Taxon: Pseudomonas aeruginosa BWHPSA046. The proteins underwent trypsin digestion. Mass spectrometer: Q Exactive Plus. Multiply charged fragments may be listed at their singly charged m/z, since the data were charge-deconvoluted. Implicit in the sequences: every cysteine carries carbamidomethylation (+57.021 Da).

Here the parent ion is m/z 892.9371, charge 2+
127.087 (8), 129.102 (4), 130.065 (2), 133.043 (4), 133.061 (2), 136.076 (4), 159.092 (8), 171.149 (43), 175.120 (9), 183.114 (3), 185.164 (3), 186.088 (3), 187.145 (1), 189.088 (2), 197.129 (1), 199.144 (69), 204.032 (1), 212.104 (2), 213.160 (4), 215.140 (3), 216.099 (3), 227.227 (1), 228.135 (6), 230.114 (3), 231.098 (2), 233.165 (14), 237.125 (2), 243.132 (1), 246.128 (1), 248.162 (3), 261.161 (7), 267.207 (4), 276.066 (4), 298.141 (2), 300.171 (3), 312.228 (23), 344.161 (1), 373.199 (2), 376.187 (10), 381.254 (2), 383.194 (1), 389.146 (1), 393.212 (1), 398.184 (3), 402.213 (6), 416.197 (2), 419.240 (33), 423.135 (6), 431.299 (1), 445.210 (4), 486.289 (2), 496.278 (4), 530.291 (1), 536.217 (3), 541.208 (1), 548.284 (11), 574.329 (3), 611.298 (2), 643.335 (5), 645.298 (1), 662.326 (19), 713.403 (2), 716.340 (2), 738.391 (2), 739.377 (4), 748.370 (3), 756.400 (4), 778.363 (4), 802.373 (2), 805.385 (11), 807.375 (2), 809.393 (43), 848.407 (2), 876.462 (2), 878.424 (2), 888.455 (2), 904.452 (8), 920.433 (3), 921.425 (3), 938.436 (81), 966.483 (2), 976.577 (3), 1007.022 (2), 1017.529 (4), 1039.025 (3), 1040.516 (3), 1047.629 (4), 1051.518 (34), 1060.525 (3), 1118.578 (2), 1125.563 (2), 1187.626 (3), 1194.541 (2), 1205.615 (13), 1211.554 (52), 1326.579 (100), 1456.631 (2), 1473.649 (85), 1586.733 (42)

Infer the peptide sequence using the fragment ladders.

The neutral mass is 1783.860 Da for the 2+ precursor at m/z 892.9371.

y series from the C-terminal end, starting value H2O + H+ (19.018):
y1 175.120: +156.102 = R
y3 419.240: +244.120 = possibly F + P, or L/I + M
y4 548.284: +129.044 = E
y5 662.326: +114.042 = N
y6 809.393: +147.067 = F
y7 938.436: +129.043 = E
y8 1051.518: +113.082 = L/I
y9 1211.554: +160.036 = C(+57.02)
y10 1326.579: +115.025 = D
y11 1473.649: +147.070 = F
y12 1586.733: +113.084 = L/I
How far from the last y ion to MH+? 198.13 = tentatively V + V

For the b series, read from the N-terminus and start from a proton (1.007):
b2 199.144: +198.137 = tentatively V + V
b3 312.228: +113.084 = L/I
b5 574.329: +262.101 = possibly D + F

Reading, N- to C-terminus: <198.137>LFDCLEFNE<244.120>R (unresolved stretches are given as masses). L is written for L/I.

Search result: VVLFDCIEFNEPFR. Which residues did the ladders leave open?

The gap of 198.137 is VV, calculated 198.137.
The gap of 244.120 is PF, calculated 244.121.
Whole peptide: calculated 1783.860 Da, measured 1783.860.

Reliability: 0.99
Peak labels:
immonium C(cam): 133.043
a2: 171.149
y1: 175.120
internal VL-CO: 185.164
b2: 199.144
internal VL: 213.160
internal IE-CO: 215.140
internal LF-CO: 233.165
internal IE: 243.132
internal LF: 261.161
internal DC: 276.066
b3: 312.228
internal LFD: 376.187
y3-NH3: 402.213
y3: 419.240
internal FDC: 423.135
internal LFDC: 536.217
y4: 548.284
b5: 574.329
y5-NH3: 645.298
y5: 662.326
b6-H2O: 716.340
y6: 809.393
y7-H2O: 920.433
y7: 938.436
y8: 1051.518
y9: 1211.554
y10: 1326.579
y11-NH3: 1456.631
y11: 1473.649
y12: 1586.733